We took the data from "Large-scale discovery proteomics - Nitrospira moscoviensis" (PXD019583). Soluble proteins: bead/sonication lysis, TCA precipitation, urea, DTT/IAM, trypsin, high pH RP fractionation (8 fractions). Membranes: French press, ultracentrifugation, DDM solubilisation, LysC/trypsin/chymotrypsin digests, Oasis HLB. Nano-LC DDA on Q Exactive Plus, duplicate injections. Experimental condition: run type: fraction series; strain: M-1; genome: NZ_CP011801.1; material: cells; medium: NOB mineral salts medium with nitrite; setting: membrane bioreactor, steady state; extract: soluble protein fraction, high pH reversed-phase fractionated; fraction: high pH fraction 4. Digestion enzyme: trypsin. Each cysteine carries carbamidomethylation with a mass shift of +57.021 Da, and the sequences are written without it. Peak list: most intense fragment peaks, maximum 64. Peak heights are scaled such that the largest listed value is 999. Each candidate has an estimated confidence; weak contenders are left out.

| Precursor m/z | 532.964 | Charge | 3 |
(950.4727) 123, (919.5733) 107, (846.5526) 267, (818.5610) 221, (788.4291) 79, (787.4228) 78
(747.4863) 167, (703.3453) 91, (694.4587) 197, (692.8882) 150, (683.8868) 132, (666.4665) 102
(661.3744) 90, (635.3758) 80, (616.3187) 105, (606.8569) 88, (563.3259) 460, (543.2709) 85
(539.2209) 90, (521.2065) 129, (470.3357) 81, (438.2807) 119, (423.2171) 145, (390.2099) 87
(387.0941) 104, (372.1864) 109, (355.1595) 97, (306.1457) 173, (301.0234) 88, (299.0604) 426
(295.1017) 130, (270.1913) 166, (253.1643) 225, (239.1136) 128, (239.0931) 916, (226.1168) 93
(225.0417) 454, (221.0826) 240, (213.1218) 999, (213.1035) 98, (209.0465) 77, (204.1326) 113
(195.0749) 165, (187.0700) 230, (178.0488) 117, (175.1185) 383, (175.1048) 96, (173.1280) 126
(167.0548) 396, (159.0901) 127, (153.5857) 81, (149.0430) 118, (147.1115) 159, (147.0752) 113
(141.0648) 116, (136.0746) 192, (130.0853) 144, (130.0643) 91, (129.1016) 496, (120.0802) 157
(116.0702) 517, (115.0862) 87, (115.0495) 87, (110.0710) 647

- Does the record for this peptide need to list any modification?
  The answer is no.

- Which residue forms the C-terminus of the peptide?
  It is proline (P).

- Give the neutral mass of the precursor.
  Computed: 1595.870 Da. Method: (m/z − 1.00728) × 3.

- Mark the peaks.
  y(1) +P at 116.0702, y(2) +P at 213.1218, b(2) +IR at 270.1913, b(4) +PA at 438.2807, b(7) +PVL at 747.4863, b(8) +V at 846.5526, b(11)^2 +HTQ at 606.8569, b(12)^2 +G at 635.3758, b(13)^2 +D at 692.8882, b(2)-17 at 253.1643, b(3)-18^2 at 175.1185, b(13)-18^2 at 683.8868, a(8) at 818.5610, H immonium at 110.0710

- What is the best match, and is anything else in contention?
  IRPAPVLVHTQGDPP
P(correct): 0.99
Also possible: -

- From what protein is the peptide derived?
  Adenosylcobinamide kinase (cobP, A0A0K2GAN4), residues 173 to 187.

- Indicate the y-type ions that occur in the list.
  y1 and y2.

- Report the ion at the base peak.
  The identity of the m/z 213.1218 peak is y(2): the last 2 residues (PP), charge 1+.